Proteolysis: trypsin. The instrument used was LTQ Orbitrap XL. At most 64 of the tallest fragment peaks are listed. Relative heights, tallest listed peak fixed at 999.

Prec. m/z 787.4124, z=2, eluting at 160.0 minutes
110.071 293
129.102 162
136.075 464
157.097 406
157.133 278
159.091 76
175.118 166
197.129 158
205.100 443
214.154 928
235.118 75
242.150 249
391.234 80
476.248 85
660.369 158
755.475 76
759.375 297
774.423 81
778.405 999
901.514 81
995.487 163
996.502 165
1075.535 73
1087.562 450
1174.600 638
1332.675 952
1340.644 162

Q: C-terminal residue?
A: The residue is arginine (R).

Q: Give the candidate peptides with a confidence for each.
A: QISASGELQALTAER
Probability: 99%

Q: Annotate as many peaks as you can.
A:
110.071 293 ?
129.102 162 ?
136.075 464 ?
157.097 406 ?
157.133 278 ?
159.091 76 ?
175.118 166 y1
197.129 158 ?
205.100 443 ?
214.154 928 a2
235.118 75 ?
242.150 249 b2
391.234 80 ?
476.248 85 y4
660.369 158 y6
755.475 76 ?
759.375 297 ?
774.423 81 ?
778.405 999 precursor-H2O²⁺
901.514 81 y8
995.487 163 ?
996.502 165 ?
1075.535 73 ?
1087.562 450 y10
1174.600 638 y11
1332.675 952 y13
1340.644 162 ?

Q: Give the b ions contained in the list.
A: b2.

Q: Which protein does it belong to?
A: Multifunctional CCA protein (cca, Q88QU2), residues 162 to 176.